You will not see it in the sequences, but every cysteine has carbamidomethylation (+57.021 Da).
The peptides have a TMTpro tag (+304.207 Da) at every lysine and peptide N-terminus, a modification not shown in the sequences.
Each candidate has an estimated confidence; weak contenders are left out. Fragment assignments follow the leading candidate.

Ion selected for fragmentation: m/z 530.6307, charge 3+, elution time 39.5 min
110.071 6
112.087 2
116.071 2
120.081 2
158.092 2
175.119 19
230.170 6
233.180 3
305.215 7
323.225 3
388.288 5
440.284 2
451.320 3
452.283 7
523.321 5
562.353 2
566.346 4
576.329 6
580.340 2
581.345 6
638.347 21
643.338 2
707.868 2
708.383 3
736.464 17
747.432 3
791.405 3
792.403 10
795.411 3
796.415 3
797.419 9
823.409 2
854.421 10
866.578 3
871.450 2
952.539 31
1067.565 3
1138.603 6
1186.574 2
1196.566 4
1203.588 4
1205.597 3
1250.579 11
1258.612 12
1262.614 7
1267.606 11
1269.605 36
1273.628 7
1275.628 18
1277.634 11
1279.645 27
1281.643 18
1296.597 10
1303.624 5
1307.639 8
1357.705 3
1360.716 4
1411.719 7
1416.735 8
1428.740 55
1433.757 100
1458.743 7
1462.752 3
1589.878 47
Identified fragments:
112.087  imm(R-NH3)
120.081  imm(F)
158.092  y1-NH3
175.119  y1
305.215  tag ion
452.283  b1
523.321  b2
638.347  b3
708.383  b7++
736.464  y3
854.421  b5
952.539  y5
1067.565  y6
1138.603  y7
1589.878  precursor
Hits:
1. FADTDKER 0.99
Theoretical neutral mass: 1588.8706 Da
Intensity explained: 28%
Cleavages seen: 5 of 7
Observed mass: 1588.870 Da
Order not shown by the fragments: T4-D5, K6-E7

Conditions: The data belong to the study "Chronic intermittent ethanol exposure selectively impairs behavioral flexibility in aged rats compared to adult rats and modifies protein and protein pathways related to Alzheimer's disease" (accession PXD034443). The origin of the sample is Rattus norvegicus. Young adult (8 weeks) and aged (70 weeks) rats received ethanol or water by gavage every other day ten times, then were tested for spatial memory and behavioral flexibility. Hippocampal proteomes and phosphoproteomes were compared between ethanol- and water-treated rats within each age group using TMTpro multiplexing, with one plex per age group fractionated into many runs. Conditions of this sample: material: hippocampus; time: young adult (8 weeks old at start); tmt mix: ethanol gavage and water gavage rats; fraction: 1. Digestion: trypsin. Instrument | Q Exactive HF.